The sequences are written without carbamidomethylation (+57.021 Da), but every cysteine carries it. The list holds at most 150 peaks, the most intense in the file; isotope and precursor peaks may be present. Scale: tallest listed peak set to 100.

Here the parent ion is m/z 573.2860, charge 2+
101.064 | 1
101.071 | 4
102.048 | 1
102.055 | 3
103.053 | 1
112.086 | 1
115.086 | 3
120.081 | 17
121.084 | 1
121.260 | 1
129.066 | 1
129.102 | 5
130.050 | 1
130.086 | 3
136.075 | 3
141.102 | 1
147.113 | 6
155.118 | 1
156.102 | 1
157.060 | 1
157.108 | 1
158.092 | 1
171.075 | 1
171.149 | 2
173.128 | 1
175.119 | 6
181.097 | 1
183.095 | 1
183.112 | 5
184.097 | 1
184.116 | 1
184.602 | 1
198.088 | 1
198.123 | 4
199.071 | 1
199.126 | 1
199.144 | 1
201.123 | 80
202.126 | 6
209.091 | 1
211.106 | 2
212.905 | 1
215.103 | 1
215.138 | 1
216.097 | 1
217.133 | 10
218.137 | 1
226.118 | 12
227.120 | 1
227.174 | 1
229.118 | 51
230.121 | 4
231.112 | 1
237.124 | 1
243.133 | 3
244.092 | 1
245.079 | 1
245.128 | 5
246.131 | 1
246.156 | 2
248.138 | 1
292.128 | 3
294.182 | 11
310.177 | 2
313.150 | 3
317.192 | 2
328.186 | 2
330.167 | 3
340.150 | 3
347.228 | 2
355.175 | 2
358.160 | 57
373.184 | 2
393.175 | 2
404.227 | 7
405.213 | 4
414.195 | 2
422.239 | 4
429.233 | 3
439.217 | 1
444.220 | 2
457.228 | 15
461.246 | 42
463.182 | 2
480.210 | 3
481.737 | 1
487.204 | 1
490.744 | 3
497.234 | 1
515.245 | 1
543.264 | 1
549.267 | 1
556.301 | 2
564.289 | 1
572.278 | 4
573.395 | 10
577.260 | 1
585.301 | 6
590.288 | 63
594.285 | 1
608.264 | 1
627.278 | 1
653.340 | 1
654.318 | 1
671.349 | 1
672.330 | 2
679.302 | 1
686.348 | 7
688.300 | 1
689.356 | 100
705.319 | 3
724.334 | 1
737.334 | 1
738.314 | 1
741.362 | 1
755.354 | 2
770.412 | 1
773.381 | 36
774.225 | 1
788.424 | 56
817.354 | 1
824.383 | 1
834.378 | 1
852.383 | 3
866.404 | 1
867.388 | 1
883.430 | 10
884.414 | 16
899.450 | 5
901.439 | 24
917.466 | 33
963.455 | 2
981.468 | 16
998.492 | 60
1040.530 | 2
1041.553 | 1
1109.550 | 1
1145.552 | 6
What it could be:
1. FPQSTYQFK - 99%
Molecular formula: C55H76N12O15
Backbone bonds with an ion: 8 of 8
Peak identities:
| m/z | ion |
|---|---|
| 147.113 | y1 |
| 294.182 | y2 |
| 422.239 | y3 |
| 585.301 | y4 |
| 686.348 | y5 |
| 773.381 | y6 |
| 901.439 | y7 |
| 998.492 | y8 |
| 245.128 | b2 |
| 373.184 | b3 |
| 724.334 | b6 |
| 852.383 | b7 |
| 129.102 | y1-H2O |
| 130.086 | y1-NH3 |
| 404.227 | y3-H2O |
| 405.213 | y3-NH3 |
| 883.430 | y7-H2O |
| 884.414 | y7-NH3 |
| 981.468 | y8-NH3 |
| 490.744 | y8-H2O^2 |
| 355.175 | b3-H2O |
| 834.378 | b7-H2O |
| 217.133 | a2 |
| 1145.552 | precursor |
| 313.150 | internal PQS |
| 393.175 | internal TYQ |
| 414.195 | internal PQST |
| 480.210 | internal QSTY |
| 577.260 | internal PQSTY |
| 705.319 | internal PQSTYQ |
| 101.071 | imm. Q |
| 120.081 | imm. F |
| 136.075 | imm. Y |
| 121.084 | imm. F+i |
| 218.137 | a2+i |
| 246.131 | b2+i |

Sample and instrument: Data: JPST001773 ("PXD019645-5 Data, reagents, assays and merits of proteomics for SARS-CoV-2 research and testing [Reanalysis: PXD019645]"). Protease: trypsin. Recorded on Orbitrap Fusion Lumos.